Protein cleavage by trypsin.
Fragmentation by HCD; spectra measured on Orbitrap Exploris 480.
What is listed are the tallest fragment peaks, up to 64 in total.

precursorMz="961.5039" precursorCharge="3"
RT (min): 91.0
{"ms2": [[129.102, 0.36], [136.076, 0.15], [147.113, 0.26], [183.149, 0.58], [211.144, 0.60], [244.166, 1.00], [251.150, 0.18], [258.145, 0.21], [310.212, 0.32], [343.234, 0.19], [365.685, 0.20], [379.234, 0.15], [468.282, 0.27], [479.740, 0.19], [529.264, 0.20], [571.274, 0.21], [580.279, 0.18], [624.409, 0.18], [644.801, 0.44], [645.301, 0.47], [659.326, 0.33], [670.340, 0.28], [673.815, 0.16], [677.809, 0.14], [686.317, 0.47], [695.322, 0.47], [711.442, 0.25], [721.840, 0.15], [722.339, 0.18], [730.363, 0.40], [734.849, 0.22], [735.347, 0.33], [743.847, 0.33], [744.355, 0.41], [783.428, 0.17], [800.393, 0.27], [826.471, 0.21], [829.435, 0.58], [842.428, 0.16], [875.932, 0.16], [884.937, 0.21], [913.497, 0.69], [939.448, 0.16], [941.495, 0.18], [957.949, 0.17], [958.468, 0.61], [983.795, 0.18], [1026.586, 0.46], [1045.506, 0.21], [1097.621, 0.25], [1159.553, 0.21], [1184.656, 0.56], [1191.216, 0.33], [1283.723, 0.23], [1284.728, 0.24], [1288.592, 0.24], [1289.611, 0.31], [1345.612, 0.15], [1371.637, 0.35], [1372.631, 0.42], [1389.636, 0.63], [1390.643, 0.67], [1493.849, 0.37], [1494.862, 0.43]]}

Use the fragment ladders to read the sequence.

Precursor record: m/z 961.5039 | charge 3+ | neutral mass 2881.490 Da.

y ladder, read from the C-terminal end, beginning with water plus a proton (19.018):
y1 147.113: +128.095 = K
y2 244.166: +97.053 = P
y3 343.234: +99.068 = V
y ion 624.409: +281.175 = an unresolved gap
y ion 711.442: +87.033 = S
y ion 826.471: +115.029 = D
y ion 913.497: +87.026 = S
y ion 1026.586: +113.089 = L/I
y ion 1097.621: +71.035 = A
y ion 1184.656: +87.035 = S
y ion 1283.723: +99.067 = V
y ion 1493.849: +210.126 = a gap (could be L/I + P, in either order)
Step from the last y ion to MH+: 1388.65 = an unresolved gap

b fragments, read from the N-terminus, starting with one proton (1.007):
b2 251.150: +250.143 = a gap (could be H + L/I, in either order)
b ion 659.326: +408.176 = an unresolved gap
b ion 730.363: +71.037 = A
b ion 829.435: +99.072 = V
b ion 958.468: +129.033 = E
b ion 1045.506: +87.038 = S
b ion 1159.553: +114.047 = N
b ion 1288.592: +129.039 = E
b ion 1389.636: +101.044 = T

So far the sequence reads [250.143 Da][408.176 Da]AVESNET[210.126 Da]VSALSDS[281.175 Da]VPK, with masses in place of the unread parts. L = Leu or Ile.

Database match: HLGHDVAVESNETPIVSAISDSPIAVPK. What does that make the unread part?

250.143 = HL (calculated 250.143)
408.176 = GHDV (calculated 408.176)
210.126 = PI (calculated 210.137)
281.175 = PIA (calculated 281.174)
Peptide mass: 2881.482 Da (calculated).

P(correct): 99%
Peak labels:
y1-18: 129.102
y1: 147.113
internal-PI-28: 183.149
internal-PI: 211.144
y2: 244.166
b2: 251.150
internal-VSA: 258.145
internal-PIV: 310.212
y3: 343.234
b7(2+): 365.685
internal-PIVSA: 468.282
b9(2+): 479.740
b11-18(2+): 571.274
b11(2+): 580.279
y6: 624.409
b12(2+): 644.801
b12(2+)+i: 645.301
b6: 659.326
b13-18(2+): 686.317
b13(2+): 695.322
y7: 711.442
b7: 730.363
b14-18(2+): 734.849
b14-18(2+)+i: 735.347
b14(2+): 743.847
b14(2+)+i: 744.355
b15(2+): 800.393
y8: 826.471
b8: 829.435
b17-17(2+): 884.937
y9: 913.497
b9: 958.468
y10: 1026.586
b10: 1045.506
y11: 1097.621
b11: 1159.553
y12: 1184.656
y13: 1283.723
y13+i: 1284.728
b12: 1288.592
b13-18: 1371.637
b13-18+i: 1372.631
b13: 1389.636
b13+i: 1390.643
y15: 1493.849
y15+i: 1494.862